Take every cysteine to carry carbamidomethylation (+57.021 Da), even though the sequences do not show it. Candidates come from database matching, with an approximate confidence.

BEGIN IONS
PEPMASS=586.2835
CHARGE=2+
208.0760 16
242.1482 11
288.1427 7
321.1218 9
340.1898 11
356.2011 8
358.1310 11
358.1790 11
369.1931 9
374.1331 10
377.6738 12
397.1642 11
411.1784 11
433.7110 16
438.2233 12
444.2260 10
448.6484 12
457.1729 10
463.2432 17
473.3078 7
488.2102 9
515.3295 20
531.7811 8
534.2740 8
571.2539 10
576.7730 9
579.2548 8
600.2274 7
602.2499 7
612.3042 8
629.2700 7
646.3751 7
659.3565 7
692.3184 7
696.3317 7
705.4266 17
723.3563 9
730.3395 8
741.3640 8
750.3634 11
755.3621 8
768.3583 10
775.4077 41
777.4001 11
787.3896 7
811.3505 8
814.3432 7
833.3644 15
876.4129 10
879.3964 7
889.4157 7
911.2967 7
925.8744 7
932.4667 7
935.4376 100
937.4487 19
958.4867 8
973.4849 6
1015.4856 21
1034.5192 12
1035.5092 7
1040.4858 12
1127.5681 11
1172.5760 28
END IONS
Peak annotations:
b3+	397.1642
y4+	515.3295
y5+	646.3751
y6+	775.4077
y7+	935.4376
y8+	1034.5192
Candidate sequences:
* HVCEMLVQR [99%]
PTMs: only the fixed ones
Calculated mass: 1170.5638 Da
Precursor mass error: -9.7 ppm
Share of listed intensity explained: 25%
Backbone bonds with an ion: 5 of 8
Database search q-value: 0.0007
Protein's organism: Mus musculus

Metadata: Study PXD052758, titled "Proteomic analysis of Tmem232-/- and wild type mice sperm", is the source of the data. The origin of the sample is Mus musculus. Conditions of this sample: material: sperm from caudal epididymis; time: 8 weeks old; multiplexed genotypes: Tmem232 knockout and wild type. Enzyme used for proteolysis: trypsin. Mass spectrometer used: timsTOF Pro. Fragment peaks have been charge-reduced to 1+ wherever their charge could be determined.